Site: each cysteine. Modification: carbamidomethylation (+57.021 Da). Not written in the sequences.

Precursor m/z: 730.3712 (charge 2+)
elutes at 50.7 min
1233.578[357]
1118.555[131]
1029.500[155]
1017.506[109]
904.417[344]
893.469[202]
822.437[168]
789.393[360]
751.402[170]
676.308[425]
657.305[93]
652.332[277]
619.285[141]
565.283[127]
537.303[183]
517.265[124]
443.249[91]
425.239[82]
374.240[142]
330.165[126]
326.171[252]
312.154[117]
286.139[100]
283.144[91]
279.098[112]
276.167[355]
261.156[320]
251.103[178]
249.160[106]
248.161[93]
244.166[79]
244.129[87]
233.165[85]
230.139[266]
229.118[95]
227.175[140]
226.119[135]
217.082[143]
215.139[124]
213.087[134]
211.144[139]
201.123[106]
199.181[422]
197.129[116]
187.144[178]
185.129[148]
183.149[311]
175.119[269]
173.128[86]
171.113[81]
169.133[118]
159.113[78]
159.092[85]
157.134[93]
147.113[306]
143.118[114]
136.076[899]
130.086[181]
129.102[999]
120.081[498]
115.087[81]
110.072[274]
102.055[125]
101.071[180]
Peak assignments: y1+ = 175.119, y2+ = 276.167, y5+ = 619.285, y6+ = 676.308, y7+ = 789.393, y8+ = 904.417, y9+ = 1017.506, y10+ = 1118.555, y11+ = 1233.578, b2+ = 227.175, b4+ = 443.249, b4-H2O+ = 425.239, a2+ = 199.181, internal DIG = 286.139, internal IDT-H2O = 312.154, internal IDT = 330.165
Sequence: IIDTLDIGPMDTR
ID confidence: fairly high
Elemental formula: C62H106N16O22S; Mass error: -7.5 ppm; Share of listed intensity explained: 28%; Residues whose order the peaks leave open: P9-D11

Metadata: Digestion: trypsin. Instrument used: Q Exactive HF-X.